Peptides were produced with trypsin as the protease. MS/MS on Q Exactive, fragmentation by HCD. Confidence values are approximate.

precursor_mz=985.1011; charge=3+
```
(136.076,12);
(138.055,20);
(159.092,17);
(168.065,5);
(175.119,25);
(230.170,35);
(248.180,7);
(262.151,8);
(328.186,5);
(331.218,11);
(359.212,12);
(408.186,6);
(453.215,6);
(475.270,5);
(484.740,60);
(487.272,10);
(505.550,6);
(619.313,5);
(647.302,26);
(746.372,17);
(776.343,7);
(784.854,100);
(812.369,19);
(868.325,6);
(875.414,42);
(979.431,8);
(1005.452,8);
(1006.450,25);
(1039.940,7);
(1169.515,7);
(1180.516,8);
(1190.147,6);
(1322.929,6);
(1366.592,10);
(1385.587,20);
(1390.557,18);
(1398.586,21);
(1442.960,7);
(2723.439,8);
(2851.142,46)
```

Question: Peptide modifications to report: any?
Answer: Yep: a TMT 6/10/11-plex tag on the N-terminus, carbamidomethylation on C3 and carbamidomethylation on C17.

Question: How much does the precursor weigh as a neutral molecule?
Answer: In daltons, 2952.281, from (m/z − 1.00728) × 3.

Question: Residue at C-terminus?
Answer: Arginine, symbol R.

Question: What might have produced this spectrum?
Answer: [TMT6plex]-EQC[Carbamidomethyl]VEMYTDGQWNDRNC[Carbamidomethyl]LYSR
Confidence: confident, 99%
Alternatives: none close

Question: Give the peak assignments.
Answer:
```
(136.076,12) [imm. Y];
(138.055,20) [unassigned];
(159.092,17) [imm. W];
(168.065,5) [unassigned];
(175.119,25) [y1];
(230.170,35) [tag ion];
(248.180,7) [unassigned];
(262.151,8) [y2];
(328.186,5) [unassigned];
(331.218,11) [a1];
(359.212,12) [b1];
(408.186,6) [y3-NH3];
(453.215,6) [unassigned];
(475.270,5) [unassigned];
(484.740,60) [y7++];
(487.272,10) [b2];
(505.550,6) [unassigned];
(619.313,5) [a3];
(647.302,26) [b3];
(746.372,17) [b4];
(776.343,7) [y12-NH3++];
(784.854,100) [y12++];
(812.369,19) [y6];
(868.325,6) [unassigned];
(875.414,42) [b5];
(979.431,8) [p-NH3+++];
(1005.452,8) [unassigned];
(1006.450,25) [b6];
(1039.940,7) [y16++];
(1169.515,7) [b7];
(1180.516,8) [y9-NH3];
(1190.147,6) [unassigned];
(1322.929,6) [unassigned];
(1366.592,10) [y10-NH3];
(1385.587,20) [b9];
(1390.557,18) [unassigned];
(1398.586,21) [unassigned];
(1442.960,7) [unassigned];
(2723.439,8) [unassigned];
(2851.142,46) [unassigned]
```

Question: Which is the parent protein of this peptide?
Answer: Pulmonary surfactant-associated protein A1 (SFTPA1, Q8IWL2), residues 222 to 242; number of other genes with the same peptide: 1.

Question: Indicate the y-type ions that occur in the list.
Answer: y1, y2, y6, y7, y12 and y16.